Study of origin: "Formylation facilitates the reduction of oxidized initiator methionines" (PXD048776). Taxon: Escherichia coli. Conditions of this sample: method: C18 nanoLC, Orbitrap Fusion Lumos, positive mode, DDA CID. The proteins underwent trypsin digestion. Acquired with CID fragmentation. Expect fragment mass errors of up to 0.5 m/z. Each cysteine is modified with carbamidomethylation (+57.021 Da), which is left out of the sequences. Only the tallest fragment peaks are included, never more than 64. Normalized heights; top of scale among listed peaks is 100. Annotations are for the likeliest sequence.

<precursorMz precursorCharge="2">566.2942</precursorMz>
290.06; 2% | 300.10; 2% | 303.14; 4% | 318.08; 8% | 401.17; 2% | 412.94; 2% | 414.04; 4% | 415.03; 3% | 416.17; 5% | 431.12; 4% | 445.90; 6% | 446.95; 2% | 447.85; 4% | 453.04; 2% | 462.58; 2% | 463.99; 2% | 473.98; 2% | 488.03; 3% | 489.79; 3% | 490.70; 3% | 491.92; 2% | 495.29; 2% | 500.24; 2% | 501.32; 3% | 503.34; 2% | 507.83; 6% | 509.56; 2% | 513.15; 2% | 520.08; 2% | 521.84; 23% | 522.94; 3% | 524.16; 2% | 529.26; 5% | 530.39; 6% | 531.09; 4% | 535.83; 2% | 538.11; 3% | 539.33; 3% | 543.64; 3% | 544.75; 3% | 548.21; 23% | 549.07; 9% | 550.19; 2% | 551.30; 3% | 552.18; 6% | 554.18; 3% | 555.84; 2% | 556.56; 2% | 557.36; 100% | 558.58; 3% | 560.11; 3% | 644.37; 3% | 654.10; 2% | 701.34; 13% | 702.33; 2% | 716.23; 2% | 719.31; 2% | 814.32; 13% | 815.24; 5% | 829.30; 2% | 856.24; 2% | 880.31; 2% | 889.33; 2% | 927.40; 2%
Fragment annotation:
- y3, 303.14
- y4, 416.17
- y5, 529.26
- y6, 644.37
- y7, 701.34
- y8, 814.32
- b2, 318.08
- b3, 431.12
- b6, 716.23
- b7, 829.30
- b2-H2O, 300.10
- precursor-H2O^2+, 557.36
- y7 M+1, 702.33
- y8 M+1, 815.24
Call: W[Oxidation]DLGDIIGAR (70%); or anything else (30%)